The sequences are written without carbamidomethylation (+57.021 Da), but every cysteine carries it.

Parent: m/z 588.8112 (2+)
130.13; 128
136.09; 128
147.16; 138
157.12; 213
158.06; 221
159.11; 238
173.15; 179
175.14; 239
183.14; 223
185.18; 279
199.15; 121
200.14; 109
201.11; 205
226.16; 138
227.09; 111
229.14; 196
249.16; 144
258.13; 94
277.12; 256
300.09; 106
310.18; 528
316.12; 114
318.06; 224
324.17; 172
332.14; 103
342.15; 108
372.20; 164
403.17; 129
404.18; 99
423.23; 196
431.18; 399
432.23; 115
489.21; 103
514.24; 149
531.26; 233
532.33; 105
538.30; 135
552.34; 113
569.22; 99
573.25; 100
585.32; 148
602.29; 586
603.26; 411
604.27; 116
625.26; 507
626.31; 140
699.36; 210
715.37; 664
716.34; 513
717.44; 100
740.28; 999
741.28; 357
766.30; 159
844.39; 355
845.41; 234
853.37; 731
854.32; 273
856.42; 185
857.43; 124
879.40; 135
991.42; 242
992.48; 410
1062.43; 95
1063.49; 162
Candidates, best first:
* [-17.0265]-QVILDSDLYK [near certain]
Modifications: cyclisation to pyroglutamate on the N-terminus | Elemental formula: C54H85N11O18 | Precursor mass error: +0.4 ppm | Matched intensity: 32% | Cleavages seen: 7 of 9 | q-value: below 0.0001 | Protein match: Anion-transporting ATPase (Tery_0875, Q117P6) | Protein positions: 158-167 | Organism: Trichodesmium erythraeum | Residues whose order the peaks leave open: Q1-I3
Matched peaks: 740.28 -> y6 | 853.37 -> y7 | 310.18 -> y2 | 625.26 -> y5 | 741.28 -> y6 M+1 | 854.32 -> y7 M+1 | 183.14 -> a2 | 423.23 -> y3 | 324.17 -> b3 | 626.31 -> y5 M+1 | 147.16 -> y1 | 538.30 -> y4 | 136.09 -> imm. Y | 130.13 -> y1-NH3 | 552.34 -> b5

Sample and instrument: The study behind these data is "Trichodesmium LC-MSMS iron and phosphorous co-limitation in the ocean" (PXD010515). The analysed material came from Trichodesmium erythraeum IMS101. The sample: strain: IMS101. The digesting enzyme was trypsin. The mass spectrometer used for acquisition was Orbitrap Fusion. MS2 resolution: low (0.5 m/z tolerance).